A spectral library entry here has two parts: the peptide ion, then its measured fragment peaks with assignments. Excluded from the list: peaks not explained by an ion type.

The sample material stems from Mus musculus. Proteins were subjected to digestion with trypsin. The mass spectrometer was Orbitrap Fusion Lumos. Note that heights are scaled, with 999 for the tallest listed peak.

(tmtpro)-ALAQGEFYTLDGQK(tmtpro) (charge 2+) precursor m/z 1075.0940
1. mz 305.214 abund 675 = cleaved tag
2. mz 376.252 abund 999 = b1
3. mz 451.319 abund 681 = y1
4. mz 489.335 abund 599 = b2
5. mz 560.372 abund 447 = b3
6. mz 579.376 abund 239 = y2
7. mz 636.401 abund 626 = y3
8. mz 751.430 abund 295 = y4
9. mz 864.510 abund 340 = y5
10. mz 874.501 abund 313 = b6
Chance of being right: 99%